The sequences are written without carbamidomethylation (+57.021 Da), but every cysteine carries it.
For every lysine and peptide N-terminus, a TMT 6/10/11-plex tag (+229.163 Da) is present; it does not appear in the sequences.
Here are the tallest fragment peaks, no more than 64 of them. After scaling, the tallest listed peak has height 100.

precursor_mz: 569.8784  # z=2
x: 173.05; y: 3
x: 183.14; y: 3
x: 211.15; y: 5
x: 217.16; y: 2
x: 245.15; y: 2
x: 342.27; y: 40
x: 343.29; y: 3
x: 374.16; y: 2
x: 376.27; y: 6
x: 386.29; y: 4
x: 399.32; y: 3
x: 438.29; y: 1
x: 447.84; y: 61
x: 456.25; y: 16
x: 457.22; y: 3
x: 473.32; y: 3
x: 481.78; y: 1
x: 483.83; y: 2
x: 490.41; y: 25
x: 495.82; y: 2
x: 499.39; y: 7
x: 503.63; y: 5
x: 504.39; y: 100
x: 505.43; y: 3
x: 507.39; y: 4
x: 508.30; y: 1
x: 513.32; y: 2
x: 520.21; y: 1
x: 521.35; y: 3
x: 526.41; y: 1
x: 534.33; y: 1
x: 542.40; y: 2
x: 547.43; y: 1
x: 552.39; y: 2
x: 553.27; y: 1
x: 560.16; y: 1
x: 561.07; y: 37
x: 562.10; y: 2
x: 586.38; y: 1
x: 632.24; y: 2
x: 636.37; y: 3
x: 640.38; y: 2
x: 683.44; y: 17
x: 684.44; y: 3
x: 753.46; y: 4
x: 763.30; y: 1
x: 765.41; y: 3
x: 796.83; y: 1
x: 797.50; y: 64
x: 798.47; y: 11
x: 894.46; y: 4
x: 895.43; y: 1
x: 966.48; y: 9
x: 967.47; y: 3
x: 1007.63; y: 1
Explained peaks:
245.15  y2 +LL
342.27  y3 +P
456.25  y4 +N
753.46  y7 +LAL
386.29  b2 +GV
499.39  b3 +L
683.44  b5 +AL
797.50  b6 +N
894.46  b7 +P
1007.63  b8 +L
561.07  prec-H2O++
457.22  y4 isotope
684.44  b5 isotope
798.47  b6 isotope
895.43  b7 isotope
Candidate sequences: {"GVLALNPLL": 0.99}
Chemical formula: C51[13C]4H96N11[15N]O13
Precursor mass error: +8.6 ppm
Intensity explained: 43%
Cleavages seen: 6 of 8
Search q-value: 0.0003
Species: Homo sapiens
Observed mass: 1137.742 Da

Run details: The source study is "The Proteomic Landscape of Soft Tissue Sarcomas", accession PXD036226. Sample origin: Homo sapiens. Sample conditions: material: formalin-fixed paraffin-embedded tumour tissue; clinical group: soft tissue sarcoma; mixed: 10 sarcoma patient samples plus pooled reference; fraction: high-pH fraction 04. The protease here was trypsin. Fragmentation was carried out by CID, with Orbitrap Fusion Lumos as the instrument. Fragment masses are of low resolution, good to about 0.5 m/z.